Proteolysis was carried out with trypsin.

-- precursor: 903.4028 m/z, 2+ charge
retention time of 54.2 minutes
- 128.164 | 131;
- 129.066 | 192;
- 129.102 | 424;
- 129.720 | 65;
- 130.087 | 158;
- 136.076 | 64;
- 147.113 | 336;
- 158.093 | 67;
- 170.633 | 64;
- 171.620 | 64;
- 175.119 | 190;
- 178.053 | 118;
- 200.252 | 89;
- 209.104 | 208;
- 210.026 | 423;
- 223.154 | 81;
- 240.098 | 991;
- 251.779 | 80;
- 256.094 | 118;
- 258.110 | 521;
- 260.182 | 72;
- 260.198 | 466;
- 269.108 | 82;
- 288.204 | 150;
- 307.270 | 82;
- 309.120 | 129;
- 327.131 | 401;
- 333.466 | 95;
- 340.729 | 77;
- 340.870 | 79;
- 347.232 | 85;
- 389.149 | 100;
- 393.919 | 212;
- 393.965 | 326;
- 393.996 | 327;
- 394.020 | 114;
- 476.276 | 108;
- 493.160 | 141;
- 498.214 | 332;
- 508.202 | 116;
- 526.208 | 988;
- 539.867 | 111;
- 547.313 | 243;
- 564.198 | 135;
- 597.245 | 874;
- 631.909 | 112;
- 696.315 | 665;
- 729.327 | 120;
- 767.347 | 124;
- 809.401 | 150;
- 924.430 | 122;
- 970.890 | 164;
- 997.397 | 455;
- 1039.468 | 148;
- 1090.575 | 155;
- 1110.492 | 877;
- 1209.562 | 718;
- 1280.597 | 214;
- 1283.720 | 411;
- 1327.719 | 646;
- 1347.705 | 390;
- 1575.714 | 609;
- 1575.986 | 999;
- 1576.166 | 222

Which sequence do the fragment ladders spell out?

Neutral precursor mass: 1804.791 Da, from m/z 903.4028 at charge 2+.

Starting from water plus a proton (19.018), the y series reads from the C-terminus:
y1 147.113: +128.095 = K
y2 260.198: +113.085 = L/I
y4 476.276: +216.078 = a gap that could be D + T, or E + S
y5 547.313: +71.037 = A
y7 809.401: +262.088 = a gap that could be D + F, or M + M
y8 924.430: +115.029 = D
y9 1039.468: +115.038 = D
y10 1110.492: +71.024 = A
y11 1209.562: +99.070 = V
y12 1280.597: +71.035 = A
Going from the last y ion to the whole peptide (MH+): 525.20 = an unassigned stretch

The b-ion series, read from the N-terminus, with a start of 1.007 (one proton):
b2 258.110: +257.103 = a gap that could be A + W, or C(+57.02) + P, or E + Q
b3 389.149: +131.039 = M
b4 526.208: +137.059 = H
b5 597.245: +71.037 = A
b6 696.315: +99.070 = V
b7 767.347: +71.032 = A
b9 997.397: +230.050 = tentatively D + D

Together the steps give <gap 257.103>MHAVADD<gap 262.088>A<gap 216.078>LK, with each open stretch written as its mass. Each L may be isoleucine.

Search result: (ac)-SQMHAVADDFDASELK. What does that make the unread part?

(ac)-SQ weighs 257.101, for the gap of 257.103.
FD weighs 262.095, for the gap of 262.088.
SE weighs 216.075, for the gap of 216.078.
Whole peptide: calculated 1804.794 Da, measured 1804.791.

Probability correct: 0.99
Fragment ions:
m/z 240.098: b2-H2O
m/z 526.208: b4
m/z 1110.492: y10
m/z 597.245: b5
m/z 1209.562: y11
m/z 696.315: b6
m/z 258.110: b2
m/z 260.198: y2
m/z 997.397: b9
m/z 129.102: y1-H2O
m/z 147.113: y1
m/z 498.214: a4
m/z 547.313: y5
m/z 1280.597: y12
m/z 209.104: internal HA
m/z 130.087: y1-NH3
m/z 809.401: y7
m/z 1039.468: y9
m/z 493.160: internal DDFD
m/z 767.347: b7
m/z 924.430: y8
m/z 508.202: b4-H2O
m/z 476.276: y4
m/z 389.149: b3
m/z 269.108: internal MH